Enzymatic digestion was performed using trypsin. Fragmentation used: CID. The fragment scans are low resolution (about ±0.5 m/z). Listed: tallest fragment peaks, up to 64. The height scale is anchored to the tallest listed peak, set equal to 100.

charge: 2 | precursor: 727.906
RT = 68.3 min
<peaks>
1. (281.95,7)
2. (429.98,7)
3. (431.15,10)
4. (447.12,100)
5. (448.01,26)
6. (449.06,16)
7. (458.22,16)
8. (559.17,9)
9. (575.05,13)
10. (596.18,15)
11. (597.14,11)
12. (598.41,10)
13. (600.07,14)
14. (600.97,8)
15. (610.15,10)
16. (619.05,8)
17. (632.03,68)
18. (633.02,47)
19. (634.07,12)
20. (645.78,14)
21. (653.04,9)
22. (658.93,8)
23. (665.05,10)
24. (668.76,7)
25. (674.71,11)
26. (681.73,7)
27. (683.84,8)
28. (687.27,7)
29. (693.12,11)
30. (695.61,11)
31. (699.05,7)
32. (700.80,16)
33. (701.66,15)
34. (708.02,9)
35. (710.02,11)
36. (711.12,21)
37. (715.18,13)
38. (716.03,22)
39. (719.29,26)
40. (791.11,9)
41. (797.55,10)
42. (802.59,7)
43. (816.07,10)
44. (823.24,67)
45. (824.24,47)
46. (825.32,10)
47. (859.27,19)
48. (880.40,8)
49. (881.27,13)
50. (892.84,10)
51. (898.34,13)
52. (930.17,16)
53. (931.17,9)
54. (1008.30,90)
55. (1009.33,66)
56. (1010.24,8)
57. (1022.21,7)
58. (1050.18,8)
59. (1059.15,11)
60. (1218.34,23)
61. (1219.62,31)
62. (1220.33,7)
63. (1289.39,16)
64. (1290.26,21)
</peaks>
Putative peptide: VAILGAAGGIGQPLAM(ox) [99%]
Mods: oxidation on M16; Calculated mass: 1453.7963 Da; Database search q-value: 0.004
Ions assigned: 447.12 y4 | 1008.30 b12 | 632.03 y6 | 823.24 b10 | 1009.33 b12 iso1 | 448.01 y4 iso1 | 1218.34 b14 | 859.27 y9 | 1289.39 b15 | 930.17 y10 | 596.18 b7 | 575.05 y5 | 710.02 b9 | 931.17 y10 iso1 | 653.04 b8 | 880.40 b11 | 429.98 y4-NH3